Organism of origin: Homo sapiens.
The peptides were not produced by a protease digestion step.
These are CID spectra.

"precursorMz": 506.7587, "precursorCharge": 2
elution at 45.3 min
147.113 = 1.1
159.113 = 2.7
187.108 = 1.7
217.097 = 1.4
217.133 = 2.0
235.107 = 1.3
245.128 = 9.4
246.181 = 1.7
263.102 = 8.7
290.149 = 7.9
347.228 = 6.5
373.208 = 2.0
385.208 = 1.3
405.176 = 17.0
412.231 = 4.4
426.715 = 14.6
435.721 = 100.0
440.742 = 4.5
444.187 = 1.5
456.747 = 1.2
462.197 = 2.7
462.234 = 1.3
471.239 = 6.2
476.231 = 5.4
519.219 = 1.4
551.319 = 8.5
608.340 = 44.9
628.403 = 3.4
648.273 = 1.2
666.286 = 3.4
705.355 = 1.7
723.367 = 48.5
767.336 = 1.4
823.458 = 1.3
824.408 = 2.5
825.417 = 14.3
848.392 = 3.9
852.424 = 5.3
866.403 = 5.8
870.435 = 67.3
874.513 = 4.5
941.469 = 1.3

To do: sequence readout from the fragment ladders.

In neutral form, the 2+ precursor at m/z 506.7587 has a mass of 1011.503 Da.

y ladder as read from the C-terminus, with water plus a proton (19.018) as the base:
y1 147.113: +128.095 = K
y2 246.181: +99.068 = V
y3 347.228: +101.047 = T
y5 551.319: +204.091 = tentatively F + G, order unknown
y6 608.340: +57.021 = G
y7 723.367: +115.027 = D
y8 870.435: +147.068 = F
y9 941.469: +71.034 = A
What remains between the final y ion and the whole peptide (MH+)? 71.04 = A

With a proton (1.007) as the starting point, the b ladder from the N-terminus reads:
b(n) 290.149: +289.142 = an unread stretch
b(n) 405.176: +115.027 = D
b(n) 462.197: +57.021 = G
b(n) 519.219: +57.022 = G
b(n) 666.286: +147.067 = F
b(n) 767.336: +101.050 = T
b(n) 866.403: +99.067 = V
MH+ - H2O - last b ion: 128.10 = K

So the match is AAFDGGFTVK, and its mass works out to 1011.503 Da.

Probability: 99%
Peak labels: y1 147.113; y2 246.181; y3 347.228; y5 551.319; y6 608.340; y7 723.367; y8 870.435; y8²⁺ 435.721; y9 941.469; y9²⁺ 471.239; b3 290.149; b4 405.176; b5 462.197; b6 519.219; b7 666.286; b8 767.336; b9 866.403; y7-H2O 705.355; y8-H2O 852.424; y8-H2O²⁺ 426.715; y9-H2O²⁺ 462.234; b5-H2O 444.187; b7-H2O 648.273; b9-H2O 848.392; internal FD-CO 235.107; internal FD 263.102